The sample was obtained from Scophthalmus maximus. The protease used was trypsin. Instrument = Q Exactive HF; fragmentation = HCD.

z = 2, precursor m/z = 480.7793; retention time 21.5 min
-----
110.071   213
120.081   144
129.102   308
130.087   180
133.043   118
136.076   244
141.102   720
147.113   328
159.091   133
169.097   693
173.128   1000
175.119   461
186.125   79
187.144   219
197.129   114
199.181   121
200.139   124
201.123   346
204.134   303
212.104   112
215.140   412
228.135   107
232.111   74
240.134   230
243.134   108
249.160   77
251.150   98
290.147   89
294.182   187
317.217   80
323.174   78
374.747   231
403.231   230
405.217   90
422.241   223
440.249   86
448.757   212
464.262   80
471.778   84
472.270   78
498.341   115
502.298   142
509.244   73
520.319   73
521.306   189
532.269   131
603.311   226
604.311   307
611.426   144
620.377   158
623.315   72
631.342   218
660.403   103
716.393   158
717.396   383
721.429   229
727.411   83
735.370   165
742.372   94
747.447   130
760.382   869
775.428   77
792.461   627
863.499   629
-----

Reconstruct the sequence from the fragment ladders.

The precursor at m/z 480.7793 with charge 2+ has a neutral mass of 959.544 Da.

Starting from water plus a proton (19.018), the y series reads from the C-terminus:
y1 147.113: +128.095 = K
y2 294.182: +147.069 = F
y3 422.241: +128.059 = Q
y4 521.306: +99.065 = V
y5 620.377: +99.071 = V
y6 721.429: +101.052 = T
y7 792.461: +71.032 = A
y8 863.499: +71.038 = A
MH+ - last y ion: 97.05 = P

The b series goes from the N-terminus, and its starting value is a proton (1.007):
b2 169.097: +168.090 = a gap that could be A + P
b3 240.134: +71.037 = A
b5 440.249: +200.115 = a gap that could be L/I + S, or T + V

The match is PAATVVQFK (calculated mass 959.544 Da).

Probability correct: 99%
Explained peaks:
141.102 → a2
169.097 → b2
863.499 → y8
792.461 → y7
147.113 → y1
129.102 → y1-H2O
240.134 → b3
721.429 → y6
422.241 → y3
521.306 → y4
294.182 → y2
130.087 → y1-NH3
620.377 → y5
120.081 → imm. F
405.217 → y3-NH3
440.249 → b5
471.778 → parent-H2O++
472.270 → parent-NH3++
323.174 → b4-H2O
775.428 → y7-NH3